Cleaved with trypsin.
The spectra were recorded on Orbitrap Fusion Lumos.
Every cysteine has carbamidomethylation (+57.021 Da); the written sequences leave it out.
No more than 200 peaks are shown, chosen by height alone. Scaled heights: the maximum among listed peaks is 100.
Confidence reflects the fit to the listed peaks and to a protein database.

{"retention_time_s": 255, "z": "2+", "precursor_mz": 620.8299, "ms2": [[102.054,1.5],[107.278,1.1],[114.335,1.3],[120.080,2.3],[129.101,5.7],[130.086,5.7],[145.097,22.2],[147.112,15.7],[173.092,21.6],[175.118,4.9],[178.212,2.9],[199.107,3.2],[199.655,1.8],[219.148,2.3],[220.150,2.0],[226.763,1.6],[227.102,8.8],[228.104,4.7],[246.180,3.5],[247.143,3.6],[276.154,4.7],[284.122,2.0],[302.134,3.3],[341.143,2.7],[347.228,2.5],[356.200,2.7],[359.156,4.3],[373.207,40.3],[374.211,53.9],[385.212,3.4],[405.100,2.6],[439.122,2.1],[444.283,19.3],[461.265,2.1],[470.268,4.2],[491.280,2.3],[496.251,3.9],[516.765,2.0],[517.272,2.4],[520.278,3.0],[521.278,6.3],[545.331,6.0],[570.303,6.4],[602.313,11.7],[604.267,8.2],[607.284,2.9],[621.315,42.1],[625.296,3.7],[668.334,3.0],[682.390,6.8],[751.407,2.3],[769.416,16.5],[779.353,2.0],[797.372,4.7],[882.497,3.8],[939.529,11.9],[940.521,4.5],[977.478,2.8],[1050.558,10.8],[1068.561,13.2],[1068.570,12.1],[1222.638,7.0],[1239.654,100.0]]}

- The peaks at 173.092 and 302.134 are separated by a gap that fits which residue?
  For a gap of 129.042, the match is glutamate (E), with residue mass 129.043.

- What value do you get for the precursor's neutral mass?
  1239.645 Da, which is the difference m/z − 1.00728 multiplied by 2.

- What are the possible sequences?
    TAEGLSHTPTVK, firm

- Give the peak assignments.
  102.054 immonium E
129.101 y(1)-H2O
130.086 y(1)-NH3
145.097 a(2)
147.112 y(1)
173.092 b(2)
246.180 y(2)
284.122 b(3)-H2O
302.134 b(3)
341.143 b(4)-H2O
347.228 y(3)
359.156 b(4)
385.212 y(7)++
444.283 y(4)
461.265 y(9)-H2O++
470.268 y(9)++
545.331 y(5)
570.303 y(11)++
682.390 y(6)
751.407 y(7)-H2O
769.416 y(7)
779.353 b(8)-H2O
797.372 b(8)
882.497 y(8)
939.529 y(9)
977.478 b(10)-H2O
1050.558 y(10)-H2O
1068.570 y(10)

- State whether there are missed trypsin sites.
  There are none.

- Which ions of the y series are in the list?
  y1, y2, y3, y4, y5, y6, y7, y8, y9, y10 and y11.